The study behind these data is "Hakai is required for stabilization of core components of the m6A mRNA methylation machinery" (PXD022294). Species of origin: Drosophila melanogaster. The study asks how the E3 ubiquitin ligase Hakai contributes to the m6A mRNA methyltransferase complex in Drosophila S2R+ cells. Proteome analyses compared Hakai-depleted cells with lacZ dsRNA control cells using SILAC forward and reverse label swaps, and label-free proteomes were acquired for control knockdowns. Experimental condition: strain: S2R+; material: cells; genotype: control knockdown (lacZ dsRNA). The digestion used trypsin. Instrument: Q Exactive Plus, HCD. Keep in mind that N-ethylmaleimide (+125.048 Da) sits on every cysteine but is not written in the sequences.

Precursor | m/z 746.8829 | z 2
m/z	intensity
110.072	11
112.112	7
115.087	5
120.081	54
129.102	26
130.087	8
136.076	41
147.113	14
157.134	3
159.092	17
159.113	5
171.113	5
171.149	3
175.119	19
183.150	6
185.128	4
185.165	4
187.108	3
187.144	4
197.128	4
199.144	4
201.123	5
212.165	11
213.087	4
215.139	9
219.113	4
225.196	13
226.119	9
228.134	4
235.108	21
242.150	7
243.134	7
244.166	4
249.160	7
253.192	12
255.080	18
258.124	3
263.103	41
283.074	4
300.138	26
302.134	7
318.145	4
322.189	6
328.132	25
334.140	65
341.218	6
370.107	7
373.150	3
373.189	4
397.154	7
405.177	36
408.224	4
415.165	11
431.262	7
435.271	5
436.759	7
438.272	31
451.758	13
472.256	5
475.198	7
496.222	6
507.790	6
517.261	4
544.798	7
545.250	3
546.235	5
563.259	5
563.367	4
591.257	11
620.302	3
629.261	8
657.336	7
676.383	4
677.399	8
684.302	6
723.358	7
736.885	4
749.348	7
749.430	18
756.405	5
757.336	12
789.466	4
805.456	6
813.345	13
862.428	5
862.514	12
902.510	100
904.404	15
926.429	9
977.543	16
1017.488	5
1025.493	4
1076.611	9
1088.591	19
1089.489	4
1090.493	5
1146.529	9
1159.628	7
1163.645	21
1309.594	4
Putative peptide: DFAAWPQFVNAVK
Estimated probability: 0.99
Close rivals: n/a
PTMs: none | Elemental formula: C72H101N17O18 | Calculated mass: 1491.7510 Da | Intensity explained: 43%
Annotated peaks: 120.081 F immonium, 129.102 y1-H2O, 130.087 y1-NH3, 147.113 y1, 159.092 W immonium, 235.108 a2, 263.103 b2, 334.140 b3, 373.189 PQF internal, 405.177 b4, 431.262 y4, 451.758 y8++, 472.256 PQFV internal, 544.798 y9++, 563.259 a5, 591.257 b5, 657.336 PQFVNA internal, 677.399 y6, 805.456 y7, 902.510 y8, 1088.591 y9, 1159.628 y10